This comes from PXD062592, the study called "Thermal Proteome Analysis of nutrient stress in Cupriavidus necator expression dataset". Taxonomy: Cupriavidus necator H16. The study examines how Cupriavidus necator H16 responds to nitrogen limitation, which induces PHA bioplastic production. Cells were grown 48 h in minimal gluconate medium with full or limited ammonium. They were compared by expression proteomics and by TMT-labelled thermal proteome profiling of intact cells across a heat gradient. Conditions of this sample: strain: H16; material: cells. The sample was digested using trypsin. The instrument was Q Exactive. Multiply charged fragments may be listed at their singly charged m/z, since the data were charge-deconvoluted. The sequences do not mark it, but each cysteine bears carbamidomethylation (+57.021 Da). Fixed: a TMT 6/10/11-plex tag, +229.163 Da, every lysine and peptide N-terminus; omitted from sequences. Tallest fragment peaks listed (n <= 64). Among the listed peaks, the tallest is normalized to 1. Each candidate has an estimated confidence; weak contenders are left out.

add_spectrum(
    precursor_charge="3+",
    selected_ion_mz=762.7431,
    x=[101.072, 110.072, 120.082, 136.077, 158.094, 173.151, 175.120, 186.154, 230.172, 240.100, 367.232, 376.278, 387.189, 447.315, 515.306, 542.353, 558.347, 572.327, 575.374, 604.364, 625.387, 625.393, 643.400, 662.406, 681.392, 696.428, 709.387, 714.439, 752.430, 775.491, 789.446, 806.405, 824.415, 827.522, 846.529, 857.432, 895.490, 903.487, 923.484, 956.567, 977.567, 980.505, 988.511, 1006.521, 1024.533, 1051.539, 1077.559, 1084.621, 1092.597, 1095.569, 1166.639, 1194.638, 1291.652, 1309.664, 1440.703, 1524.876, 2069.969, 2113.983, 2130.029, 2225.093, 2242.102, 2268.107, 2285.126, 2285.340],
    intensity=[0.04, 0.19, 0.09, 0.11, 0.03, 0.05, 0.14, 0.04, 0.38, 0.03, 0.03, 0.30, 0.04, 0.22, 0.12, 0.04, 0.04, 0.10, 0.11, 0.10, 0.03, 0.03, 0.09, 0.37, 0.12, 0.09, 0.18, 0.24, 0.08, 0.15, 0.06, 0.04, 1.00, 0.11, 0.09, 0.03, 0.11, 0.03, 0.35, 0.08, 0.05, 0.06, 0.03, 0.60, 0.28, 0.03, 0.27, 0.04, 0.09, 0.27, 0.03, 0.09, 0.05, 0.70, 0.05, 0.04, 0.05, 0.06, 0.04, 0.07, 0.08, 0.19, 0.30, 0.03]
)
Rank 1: GIDGHDVTAVDMAISQAK (secure)
Modified residues: only the fixed ones
Calculated monoisotopic mass: 2285.2091 Da
Intensity explained: 72%
Protein: Transketolase (tktA, Q0K6Z9)
Protein positions: 228-245
Species: Cupriavidus necator
Neutral mass: 2285.207 Da
Residues whose order the peaks leave open: G1-D3
Annotation: y1 = 376.28, y2 = 447.32, y3 = 575.37, y4 = 662.41, y5 = 775.49, y6 = 846.53, y7 = 977.57, y8 = 1092.60, b3 = 515.31, b4 = 572.33, b5 = 709.39, b6 = 824.42, b7 = 923.48, b8 = 1024.53, b9 = 1095.57, b10 = 1194.64, b11 = 1309.66, b12 = 1440.70, y3-NH3 = 558.35, b6-H2O = 806.41, b8-H2O = 1006.52, b9-H2O = 1077.56, b11-H2O = 1291.65, a5 = 681.39, a7 = 895.49, a10 = 1166.64, int DVTA = 387.19, imm Q = 101.07, imm H = 110.07, tag ion = 230.17